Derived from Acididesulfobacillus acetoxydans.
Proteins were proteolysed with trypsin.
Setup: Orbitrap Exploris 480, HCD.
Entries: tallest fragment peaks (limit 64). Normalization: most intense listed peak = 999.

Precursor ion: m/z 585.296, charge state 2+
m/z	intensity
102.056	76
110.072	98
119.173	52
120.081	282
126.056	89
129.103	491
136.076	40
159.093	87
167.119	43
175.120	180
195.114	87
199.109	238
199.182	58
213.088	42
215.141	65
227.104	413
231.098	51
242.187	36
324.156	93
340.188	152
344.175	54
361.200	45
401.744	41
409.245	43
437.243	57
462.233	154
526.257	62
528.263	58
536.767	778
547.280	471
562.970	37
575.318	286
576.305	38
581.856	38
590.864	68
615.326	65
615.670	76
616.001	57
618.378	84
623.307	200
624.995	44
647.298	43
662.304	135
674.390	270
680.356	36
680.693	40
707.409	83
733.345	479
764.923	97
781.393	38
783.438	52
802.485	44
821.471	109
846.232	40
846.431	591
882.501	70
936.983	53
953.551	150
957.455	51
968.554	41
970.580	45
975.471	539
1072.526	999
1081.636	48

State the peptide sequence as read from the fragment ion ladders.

The neutral mass of the precursor (m/z 585.296, 2+) is 1168.577 Da.

y-ion ladder, read starting at the C-terminus, from H2O plus a proton (19.018):
y1 175.120: +156.102 = R
y2 361.200: +186.080 = W
y3 547.280: +186.080 = W
y4 662.304: +115.024 = D
y5 733.345: +71.041 = A
y6 846.431: +113.086 = L/I
y7 975.471: +129.040 = E
y8 1072.526: +97.055 = P
From the end of the y ladder to the whole peptide (MH+): 97.06 = P

b ladder, read from the N-terminal end, beginning with a proton (1.007):
b2 195.114: +194.107 = perhaps P + P
b3 324.156: +129.042 = E
b4 437.243: +113.087 = L/I
b? 623.307: +186.064 = tentatively W, or A + D, or E + G, order unknown
From: last b ion; to: whole peptide (MH+ - H2O); difference: 528.27 = a gap that this step does not resolve

The spectrum is assigned to PPEIADWWR, calculated mass 1168.567 Da. The steps do not tell L from I, so the letters chosen there are not shown by the ladders.

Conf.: 99%
Fragment annotation:
102.056,imm. E
159.093,imm. W
167.119,a2
175.120,y1
195.114,b2
199.109,int(PE-CO)
227.104,int(PE)
324.156,b3
340.188,int(PEI)
344.175,y2-NH3
361.200,y2
409.245,a4
437.243,b4
526.257,int(PEIAD)
536.767,y8++
547.280,y3
623.307,b6
662.304,y4
733.345,y5
846.431,y6
957.455,y7-H2O
975.471,y7
1072.526,y8